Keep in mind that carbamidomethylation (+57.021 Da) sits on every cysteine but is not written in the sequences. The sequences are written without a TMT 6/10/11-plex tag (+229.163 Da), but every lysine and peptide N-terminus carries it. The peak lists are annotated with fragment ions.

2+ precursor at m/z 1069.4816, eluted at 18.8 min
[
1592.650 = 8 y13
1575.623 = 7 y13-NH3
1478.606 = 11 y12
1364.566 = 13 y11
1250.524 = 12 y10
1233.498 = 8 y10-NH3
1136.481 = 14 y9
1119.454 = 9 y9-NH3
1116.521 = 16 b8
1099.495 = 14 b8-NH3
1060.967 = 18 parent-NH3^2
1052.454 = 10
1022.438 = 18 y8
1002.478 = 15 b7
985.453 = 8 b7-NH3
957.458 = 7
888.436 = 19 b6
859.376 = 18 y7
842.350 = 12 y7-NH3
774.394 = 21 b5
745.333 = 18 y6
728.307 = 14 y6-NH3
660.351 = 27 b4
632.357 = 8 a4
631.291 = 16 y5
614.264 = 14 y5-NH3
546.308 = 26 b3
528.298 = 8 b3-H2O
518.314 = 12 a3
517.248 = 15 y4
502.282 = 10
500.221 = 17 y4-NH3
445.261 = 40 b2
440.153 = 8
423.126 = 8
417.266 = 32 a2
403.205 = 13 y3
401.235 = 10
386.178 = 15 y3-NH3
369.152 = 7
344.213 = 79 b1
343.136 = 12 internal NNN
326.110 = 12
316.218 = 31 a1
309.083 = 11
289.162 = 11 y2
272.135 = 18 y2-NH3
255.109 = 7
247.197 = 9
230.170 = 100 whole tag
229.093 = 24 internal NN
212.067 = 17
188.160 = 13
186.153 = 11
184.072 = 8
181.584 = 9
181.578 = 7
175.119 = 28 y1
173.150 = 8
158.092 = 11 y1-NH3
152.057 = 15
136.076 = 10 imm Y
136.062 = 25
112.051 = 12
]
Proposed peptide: NTTNNNNNYNNNNNNR
P(correct): 99%
Runners-up: none in contention
PTMs: only the fixed ones; Molecular formula: C79[13C]4H129N32[15N]O34; Matched intensity: 79%; Backbone bonds with an ion: 15 of 15; Taxon: Plasmodium falciparum; Measured neutral mass: 2136.949 Da; Stretches of unproven order: none

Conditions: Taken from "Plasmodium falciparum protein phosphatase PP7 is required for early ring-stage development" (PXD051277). Sample organism: Plasmodium falciparum 3D7. Proteins were digested with trypsin. Instrument: Orbitrap Eclipse (fragmentation by HCD).